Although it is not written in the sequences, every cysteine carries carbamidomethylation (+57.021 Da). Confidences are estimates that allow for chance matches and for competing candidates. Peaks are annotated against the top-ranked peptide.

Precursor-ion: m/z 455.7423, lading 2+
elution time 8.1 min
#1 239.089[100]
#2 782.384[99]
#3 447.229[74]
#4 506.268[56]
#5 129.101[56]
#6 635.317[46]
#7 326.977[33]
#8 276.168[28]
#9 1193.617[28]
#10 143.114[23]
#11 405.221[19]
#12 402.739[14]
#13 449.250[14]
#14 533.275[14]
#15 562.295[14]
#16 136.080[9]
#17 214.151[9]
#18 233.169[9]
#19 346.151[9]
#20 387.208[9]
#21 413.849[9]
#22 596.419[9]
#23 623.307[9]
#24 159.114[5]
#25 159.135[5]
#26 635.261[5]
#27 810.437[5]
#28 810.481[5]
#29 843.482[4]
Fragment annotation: 506.268: y4, 635.317: y5, 782.384: y6, 276.168: b2, 405.221: b3, 387.208: b3-H2O, 447.229: precursor-NH3++
Suggested sequence: KFEPAYR
Chance of being right: 85%
Competing matches: other 15%
Calculated monoisotopic mass: 909.4709 Da | Error: -0.9 ppm | Bonds covered: 3 of 6 | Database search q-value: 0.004 | Residues the ladder does not order: P4-R7

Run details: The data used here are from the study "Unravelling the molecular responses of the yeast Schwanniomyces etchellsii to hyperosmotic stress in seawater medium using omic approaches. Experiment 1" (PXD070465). Schwanniomyces etchellsii was grown in freshwater-based (YPD) or seawater-based (SW-YPD) medium and sampled at different growth stages. Proteomes were compared to find molecular features behind its halotolerance. The sample was digested using trypsin. Run on TripleTOF 6600+.